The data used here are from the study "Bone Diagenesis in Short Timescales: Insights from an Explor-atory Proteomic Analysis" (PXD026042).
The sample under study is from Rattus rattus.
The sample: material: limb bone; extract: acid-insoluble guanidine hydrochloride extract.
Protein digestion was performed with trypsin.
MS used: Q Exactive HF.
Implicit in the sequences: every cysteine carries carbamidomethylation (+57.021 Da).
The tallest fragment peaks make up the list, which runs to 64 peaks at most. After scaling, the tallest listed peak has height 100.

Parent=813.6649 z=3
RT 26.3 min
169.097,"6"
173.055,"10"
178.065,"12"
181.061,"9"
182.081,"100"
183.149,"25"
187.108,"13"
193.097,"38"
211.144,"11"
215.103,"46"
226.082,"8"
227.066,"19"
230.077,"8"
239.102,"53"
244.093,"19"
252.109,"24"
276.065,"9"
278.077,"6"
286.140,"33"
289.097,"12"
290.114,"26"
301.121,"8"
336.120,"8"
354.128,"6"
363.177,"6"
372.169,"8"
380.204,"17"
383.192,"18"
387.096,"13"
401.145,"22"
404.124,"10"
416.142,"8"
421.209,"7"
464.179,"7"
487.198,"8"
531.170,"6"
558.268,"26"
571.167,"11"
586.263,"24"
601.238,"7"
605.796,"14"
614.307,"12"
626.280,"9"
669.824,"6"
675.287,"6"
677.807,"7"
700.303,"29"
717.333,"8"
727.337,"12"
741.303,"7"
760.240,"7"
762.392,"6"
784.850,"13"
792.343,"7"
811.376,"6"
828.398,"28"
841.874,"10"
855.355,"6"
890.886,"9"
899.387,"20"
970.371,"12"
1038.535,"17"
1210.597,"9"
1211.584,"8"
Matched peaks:
  182.081 y1 +Y
  239.102 y2 +G
  354.128 y3 +D
  215.103 b2 +VD
  286.140 b3 +A
  586.263 b5 +YH
  700.303 b6 +N
  828.398 b7 +K
  1038.535 b9 +PI
  605.796 b11²⁺ +GD
  669.824 b12²⁺ +Q
  727.337 b13²⁺ +D
  784.850 b14²⁺ +D
  841.874 b15²⁺ +N
  899.387 b16²⁺ +D
  336.120 y3-H2O
  464.179 y4-H2O
  811.376 b7-NH3
  187.108 a2
  558.268 a5
  173.055 internal GD
  183.149 internal PI-CO
  211.144 internal PI
  230.077 internal DN
  244.093 internal DQ
  252.109 internal HN
  276.065 internal DC
  289.097 internal CQ
  372.169 internal AYH
  380.204 internal HNK
  383.192 internal PIGD
  404.124 internal DCQ
  416.142 internal GDQD
  626.280 internal PIGDQD
Proposed sequence: VDAYHNKPIGDQDDNDCQDGY
Certainty: 0.99
Alternatives: nothing close
PTMs: only the fixed ones | Chemical formula: C100H143N29O41S | Monoisotopic mass: 2437.9717 Da | Share of listed intensity explained: 68% | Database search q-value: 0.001 | From protein: Dentin matrix acidic phosphoprotein 1 (Dmp1, P98193) | Protein positions: 469-489 | Observed mass: 2437.973 Da | Order not shown by the fragments: V1-D2, Y4-H5, P8-I9, G10-D11, C17-Q18